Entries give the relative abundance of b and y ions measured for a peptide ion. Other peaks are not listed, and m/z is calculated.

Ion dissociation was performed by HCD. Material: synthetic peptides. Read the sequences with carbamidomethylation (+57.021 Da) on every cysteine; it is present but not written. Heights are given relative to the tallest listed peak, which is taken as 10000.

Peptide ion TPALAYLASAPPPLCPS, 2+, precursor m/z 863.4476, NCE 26
- 203.10 (10000) <y(2)>
- 270.14 (225) <b(3)>
- 363.13 (3650) <y(3)>
- 383.23 (181) <b(4)>
- 454.27 (532) <b(5)>
- 573.27 (406) <y(5)>
- 617.33 (849) <b(6)>
- 670.32 (1399) <y(6)>
- 730.41 (980) <b(7)>
- 767.38 (8335) <y(7)>
- 801.45 (1219) <b(8)>
- 838.41 (473) <y(8)>
- 888.48 (489) <b(9)>
- 925.44 (159) <y(9)>
- 959.52 (2100) <b(10)>
- 996.48 (191) <y(10)>
- 1056.57 (622) <b(11)>
- 1153.63 (191) <b(12)>
- 1363.76 (180) <b(14)>
- 1523.79 (696) <b(15)>

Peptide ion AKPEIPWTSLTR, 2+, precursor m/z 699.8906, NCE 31
- 175.12 (457) <y(1)>
- 200.14 (1163) <b(2)>
- 276.17 (74) <y(2)>
- 297.19 (59) <b(3)>
- 389.25 (79) <y(3)>
- 430.73 (748) <y(7)++>
- 476.28 (171) <y(4)>
- 487.28 (537) <y(8)++>
- 539.32 (377) <b(5)>
- 577.33 (322) <y(5)>
- 600.32 (2600) <y(10)++>
- 664.37 (358) <y(11)++>
- 763.41 (502) <y(6)>
- 860.46 (10000) <y(7)>
- 973.55 (1238) <y(8)>
- 1102.59 (444) <y(9)>
- 1199.64 (4326) <y(10)>

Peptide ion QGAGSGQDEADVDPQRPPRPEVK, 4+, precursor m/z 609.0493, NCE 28
- 147.11 (836) <y(1)>
- 186.09 (1759) <b(2)>
- 246.18 (2277) <y(2)>
- 257.12 (887) <b(3)>
- 314.15 (373) <b(4)>
- 363.22 (378) <y(6)++>
- 401.18 (566) <b(5)>
- 401.90 (2130) <y(10)+++>
- 440.25 (109) <y(11)+++>
- 458.20 (629) <b(6)>
- 473.27 (1089) <y(12)+++>
- 511.61 (760) <y(13)+++>
- 535.29 (1543) <y(14)+++>
- 578.30 (847) <y(15)+++>
- 586.26 (658) <b(7)>
- 602.35 (10000) <y(10)++>
- 616.65 (2732) <y(16)+++>
- 659.33 (784) <y(17)+++>
- 659.86 (3259) <y(11)++>
- 678.34 (3633) <y(18)+++>
- 701.28 (1445) <b(8)>
- 707.35 (1718) <y(19)+++>
- 709.40 (3894) <y(12)++>
- 726.36 (1715) <y(20)+++>
- 730.01 (376) <b(21)+++>
- 750.04 (861) <y(21)+++>
- 763.03 (324) <b(22)+++>
- 766.91 (9229) <y(13)++>
- 769.04 (665) <y(22)+++>
- 802.43 (9849) <y(14)++>
- 806.35 (754) <b(16)++>
- 830.33 (698) <b(9)>
- 866.95 (2927) <y(15)++>
- 924.47 (4961) <y(16)++>
- 988.50 (210) <y(17)++>
- 1016.39 (220) <b(11)>
- 1017.01 (227) <y(18)++>

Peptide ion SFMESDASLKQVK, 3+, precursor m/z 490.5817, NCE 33
- 147.11 (8325) <y(1)>
- 246.18 (2629) <y(2)>
- 308.21 (562) <y(5)++>
- 351.73 (2329) <y(6)++>
- 366.15 (1069) <b(3)>
- 374.24 (2395) <y(3)>
- 387.25 (7959) <y(7)++>
- 444.76 (2042) <y(8)++>
- 488.28 (7690) <y(9)++>
- 502.33 (5508) <y(4)>
- 552.80 (10000) <y(10)++>
- 615.42 (2688) <y(5)>
- 618.32 (879) <y(11)++>
- 702.45 (3796) <y(6)>
- 773.49 (2886) <y(7)>
- 888.51 (3071) <y(8)>
- 975.55 (5840) <y(9)>
- 1104.59 (1578) <y(10)>

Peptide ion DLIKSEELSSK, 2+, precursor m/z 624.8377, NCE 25
- 147.11 (1122) <y(1)>
- 229.12 (6313) <b(2)>
- 234.14 (1750) <y(2)>
- 321.18 (1960) <y(3)>
- 342.20 (2766) <b(3)>
- 434.26 (1929) <y(4)>
- 454.24 (3901) <y(8)++>
- 470.30 (288) <b(4)>
- 510.78 (7344) <y(9)++>
- 557.33 (595) <b(5)>
- 563.30 (995) <y(5)>
- 567.32 (4648) <y(10)++>
- 686.37 (508) <b(6)>
- 692.35 (1439) <y(6)>
- 779.38 (10000) <y(7)>
- 815.41 (1182) <b(7)>
- 907.47 (8384) <y(8)>
- 928.50 (756) <b(8)>
- 1015.53 (684) <b(9)>
- 1020.56 (1890) <y(9)>
- 1102.56 (434) <b(10)>

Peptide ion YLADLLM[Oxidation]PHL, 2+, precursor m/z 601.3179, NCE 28
- 132.10 (2405) <y(1)>
- 269.16 (1282) <y(2)>
- 277.15 (4998) <b(2)>
- 366.21 (3574) <y(3)>
- 463.22 (1323) <b(4)>
- 513.25 (1736) <y(4)>
- 626.33 (2223) <y(5)>
- 854.44 (2998) <y(7)>
- 925.48 (10000) <y(8)>
- 1038.57 (836) <y(9)>

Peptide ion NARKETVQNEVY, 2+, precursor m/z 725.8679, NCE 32
- 182.08 (1255) <y(1)>
- 186.09 (421) <b(2)>
- 281.15 (1361) <y(2)>
- 342.19 (989) <b(3)>
- 350.69 (103) <b(6)++>
- 400.22 (186) <b(7)++>
- 464.25 (1426) <b(8)++>
- 470.28 (713) <b(4)>
- 521.28 (1606) <b(9)++>
- 585.80 (10000) <b(10)++>
- 599.33 (1312) <b(5)>
- 635.33 (4746) <b(11)++>
- 652.29 (133) <y(5)>
- 700.37 (1132) <b(6)>
- 799.44 (3081) <b(7)>
- 927.50 (4304) <b(8)>
- 1041.54 (1365) <b(9)>
- 1170.59 (2249) <b(10)>
- 1269.65 (323) <b(11)>

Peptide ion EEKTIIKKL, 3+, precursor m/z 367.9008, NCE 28
- 132.10 (742) <y(1)>
- 194.65 (136) <y(3)++>
- 251.19 (1805) <y(4)++>
- 259.09 (197) <b(2)>
- 260.20 (7583) <y(2)>
- 307.73 (405) <y(5)++>
- 358.26 (695) <y(6)++>
- 387.19 (402) <b(3)>
- 388.29 (8433) <y(3)>
- 421.75 (228) <b(7)++>
- 422.30 (968) <y(7)++>
- 485.80 (10000) <b(8)++>
- 488.24 (824) <b(4)>
- 501.38 (5381) <y(4)>
- 601.32 (430) <b(5)>
- 614.46 (608) <y(5)>
- 715.51 (646) <y(6)>
- 842.50 (282) <b(7)>

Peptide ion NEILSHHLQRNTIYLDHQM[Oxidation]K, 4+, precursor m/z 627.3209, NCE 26
- 147.11 (1453) <y(1)>
- 244.09 (4463) <b(2)>
- 280.14 (884) <y(4)++>
- 357.18 (1958) <b(3)>
- 519.61 (401) <b(13)+++>
- 559.27 (1138) <y(4)>
- 573.97 (280) <b(14)+++>
- 604.98 (527) <y(14)+++>
- 650.66 (995) <y(15)+++>
- 674.29 (374) <y(5)>
- 679.67 (3113) <y(16)+++>
- 717.37 (6211) <y(17)+++>
- 755.06 (10000) <y(18)+++>
- 778.92 (398) <b(13)++>
- 787.38 (472) <y(6)>
- 787.39 (472) <b(19)+++>
- 798.08 (844) <y(19)+++>
- 950.44 (397) <y(7)>
- 974.51 (503) <b(16)++>

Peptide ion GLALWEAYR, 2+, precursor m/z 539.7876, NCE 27
- 171.11 (3699) <b(2)>
- 175.12 (414) <y(1)>
- 242.15 (7134) <b(3)>
- 338.18 (528) <y(2)>
- 355.23 (1023) <b(4)>
- 362.67 (1165) <y(5)++>
- 409.22 (1418) <y(3)>
- 419.22 (684) <y(6)++>
- 454.73 (223) <y(7)++>
- 511.28 (43) <y(8)++>
- 538.26 (4043) <y(4)>
- 541.31 (404) <b(5)>
- 724.34 (10000) <y(5)>
- 741.39 (53) <b(7)>
- 837.43 (3032) <y(6)>
- 904.46 (25) <b(8)>
- 908.46 (3208) <y(7)>

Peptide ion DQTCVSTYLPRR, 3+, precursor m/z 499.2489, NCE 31
- 175.12 (816) <y(1)>
- 214.64 (179) <y(3)++>
- 244.09 (1807) <b(2)>
- 271.18 (149) <y(4)++>
- 345.14 (178) <b(3)>
- 352.71 (226) <y(5)++>
- 403.24 (670) <y(6)++>
- 428.27 (388) <y(3)>
- 446.75 (3528) <y(7)++>
- 496.29 (3157) <y(8)++>
- 541.36 (147) <y(4)>
- 576.30 (5254) <y(9)++>
- 626.83 (10000) <y(10)++>
- 704.42 (95) <y(5)>
- 805.47 (102) <y(6)>
- 892.50 (280) <y(7)>
- 991.57 (78) <y(8)>

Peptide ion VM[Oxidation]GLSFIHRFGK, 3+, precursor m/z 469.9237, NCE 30
- 147.11 (1136) <y(1)>
- 204.13 (370) <y(2)>
- 247.11 (797) <b(2)>
- 254.16 (235) <y(4)++>
- 304.13 (310) <b(3)>
- 322.68 (687) <y(5)++>
- 351.20 (463) <y(3)>
- 379.23 (411) <y(6)++>
- 451.23 (164) <b(8)++>
- 452.76 (469) <y(7)++>
- 496.28 (1924) <y(8)++>
- 504.25 (199) <b(5)>
- 507.30 (1021) <y(4)>
- 552.82 (703) <y(9)++>
- 581.33 (10000) <y(10)++>
- 631.33 (233) <b(11)++>
- 644.36 (2549) <y(5)>
- 654.85 (5708) <y(11)++>
- 757.45 (720) <y(6)>
- 904.52 (220) <y(7)>
- 991.55 (641) <y(8)>